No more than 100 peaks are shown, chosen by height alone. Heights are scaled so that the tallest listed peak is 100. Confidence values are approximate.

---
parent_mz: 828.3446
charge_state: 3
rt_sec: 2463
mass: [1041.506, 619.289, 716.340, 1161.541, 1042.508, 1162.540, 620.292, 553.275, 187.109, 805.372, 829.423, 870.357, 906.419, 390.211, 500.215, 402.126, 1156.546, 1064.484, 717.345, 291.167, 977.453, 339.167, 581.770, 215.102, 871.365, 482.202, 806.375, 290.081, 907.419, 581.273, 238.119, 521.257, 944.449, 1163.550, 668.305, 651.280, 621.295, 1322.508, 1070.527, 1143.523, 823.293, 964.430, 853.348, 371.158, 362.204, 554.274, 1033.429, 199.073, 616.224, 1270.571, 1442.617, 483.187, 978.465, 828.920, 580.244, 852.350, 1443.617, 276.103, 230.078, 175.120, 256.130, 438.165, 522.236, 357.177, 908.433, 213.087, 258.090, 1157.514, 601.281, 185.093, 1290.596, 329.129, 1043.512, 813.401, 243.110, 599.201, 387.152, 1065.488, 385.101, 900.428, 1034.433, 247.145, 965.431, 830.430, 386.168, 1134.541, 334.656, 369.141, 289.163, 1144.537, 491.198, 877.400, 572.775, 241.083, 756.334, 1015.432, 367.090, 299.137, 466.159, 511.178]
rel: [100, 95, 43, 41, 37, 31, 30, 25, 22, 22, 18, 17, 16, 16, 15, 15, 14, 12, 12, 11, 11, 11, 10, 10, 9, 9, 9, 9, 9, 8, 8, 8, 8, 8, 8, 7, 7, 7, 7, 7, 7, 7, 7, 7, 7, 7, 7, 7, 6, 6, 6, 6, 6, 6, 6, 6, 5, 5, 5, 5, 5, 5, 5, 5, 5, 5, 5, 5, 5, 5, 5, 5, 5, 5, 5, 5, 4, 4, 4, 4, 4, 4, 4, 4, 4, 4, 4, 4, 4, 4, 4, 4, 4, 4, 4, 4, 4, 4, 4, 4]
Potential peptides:
1) QEQNPASDYC(cam)EPSATWPC(cam)ASGK [0.99]
Mods: carbamidomethylation on C10 and carbamidomethylation on C18
Chemical formula: C103H151N29O39S2
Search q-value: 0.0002
Precursor neutral mass: 2482.012 Da
Order taken from the database: Q1-Q3, P5-A6, S7-D8, S20-K22
Marked peaks:
m/z 185.093: internal PS
m/z 187.109: y2-NH3
m/z 238.119: internal PAS-H2O
m/z 241.083: b2-NH3
m/z 243.110: internal QN
m/z 256.130: internal PAS
m/z 258.090: internal PC(cam)
m/z 290.081: internal C(cam)E
m/z 291.167: y3
m/z 329.129: internal PC(cam)A
m/z 357.177: internal PSAT
m/z 362.204: y4
m/z 369.141: b3-NH3
m/z 371.158: internal PASD
m/z 386.168: b3
m/z 482.202: b4-H2O
m/z 483.187: b4-NH3
m/z 500.215: b4
m/z 522.236: y5
m/z 580.244: b5-NH3
m/z 581.273: y11++
m/z 581.770: y11++ M+1
m/z 601.281: y6-H2O
m/z 619.289: y6
m/z 620.292: y6 M+1
m/z 621.295: y6 M+2
m/z 651.280: b6-NH3
m/z 668.305: b6
m/z 805.372: y7
m/z 806.375: y7 M+1
m/z 852.350: b8-H2O
m/z 853.348: b8-NH3
m/z 870.357: b8
m/z 871.365: b8 M+1
m/z 906.419: y8
m/z 907.419: y8 M+1
m/z 977.453: y9
m/z 978.465: y9 M+1
m/z 1033.429: b9
m/z 1034.433: b9 M+1
m/z 1064.484: y10
m/z 1065.488: y10 M+1
m/z 1143.523: y11-H2O
m/z 1161.541: y11
m/z 1162.540: y11 M+1
m/z 1163.550: y11 M+2
m/z 1290.596: y12
m/z 1322.508: b11
Further peaks fit a co-eluting peptide: DVGDNDPDIYYTNR, 2+, precursor 828.86. Ions: y1 175.120, b2 215.102, y2 289.163, b4 387.152, y3 390.211, y4 553.275, b6 616.224, y5 716.340, y6 829.423, y7 944.449, y8 1041.506, y10 1270.571, y12 1442.617

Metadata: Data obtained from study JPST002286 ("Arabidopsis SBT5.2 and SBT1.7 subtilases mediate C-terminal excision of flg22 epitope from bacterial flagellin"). Sample details: organism: Arabidopsis thaliana; strain: Columbia; material: submerged culture medium; genotype: wild type; medium: B5 liquid medium with 1% sucrose; extract: Lys-C/trypsin digest. Digest: trypsin. The mass spectrometer used was Q Exactive, with HCD as the fragmentation method.